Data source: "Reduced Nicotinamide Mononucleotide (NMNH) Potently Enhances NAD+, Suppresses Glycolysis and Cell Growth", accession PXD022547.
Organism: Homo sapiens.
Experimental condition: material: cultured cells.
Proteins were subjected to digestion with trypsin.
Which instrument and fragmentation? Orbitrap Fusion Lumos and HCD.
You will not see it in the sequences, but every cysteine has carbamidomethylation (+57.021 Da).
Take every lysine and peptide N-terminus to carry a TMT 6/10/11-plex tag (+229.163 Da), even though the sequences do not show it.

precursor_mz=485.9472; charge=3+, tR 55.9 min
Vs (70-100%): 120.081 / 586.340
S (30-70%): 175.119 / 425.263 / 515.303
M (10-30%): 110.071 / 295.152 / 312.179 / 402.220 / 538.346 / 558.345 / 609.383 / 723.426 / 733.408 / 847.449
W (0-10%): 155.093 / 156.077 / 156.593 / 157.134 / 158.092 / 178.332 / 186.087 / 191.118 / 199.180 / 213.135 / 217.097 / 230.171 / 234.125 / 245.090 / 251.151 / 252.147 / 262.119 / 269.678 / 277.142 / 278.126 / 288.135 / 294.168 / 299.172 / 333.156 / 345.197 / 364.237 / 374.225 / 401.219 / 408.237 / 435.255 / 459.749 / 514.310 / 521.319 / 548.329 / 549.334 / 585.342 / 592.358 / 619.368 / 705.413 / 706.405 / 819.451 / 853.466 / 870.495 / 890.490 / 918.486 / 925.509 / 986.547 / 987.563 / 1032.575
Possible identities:
#1 DGLAFNALIHR, 99%
Modified residues: only the fixed ones
Theoretical neutral mass: 1454.8197 Da
Precursor mass error: +0.1 ppm
Neutral mass: 1454.820 Da
Order taken from the database: none
Peak assignments:
* 175.119 = y1
* 312.179 = y2
* 156.593 = y2²⁺
* 425.263 = y3
* 213.135 = y3²⁺
* 538.346 = y4
* 269.678 = y4²⁺
* 609.383 = y5
* 723.426 = y6
* 870.495 = y7
* 345.197 = b1
* 402.220 = b2
* 515.303 = b3
* 586.340 = b4
* 733.408 = b5
* 847.449 = b6
* 918.486 = b7
* 158.092 = y1-NH3
* 294.168 = y2-H2O
* 295.152 = y2-NH3
* 408.237 = y3-NH3
* 521.319 = y4-NH3
* 592.358 = y5-NH3
* 706.405 = y6-NH3
* 853.466 = y7-NH3
* 374.225 = a2
* 558.345 = a4
* 705.413 = a5
* 890.490 = a7
* 186.087 = internal-NA
* 234.125 = internal-FN-CO
* 251.151 = internal-IH
* 262.119 = internal-FN
* 299.172 = internal-NAL
* 333.156 = internal-AFN
* 364.237 = internal-LIH
* 110.071 = H immonium
* 120.081 = F immonium
* 230.171 = cleaved tag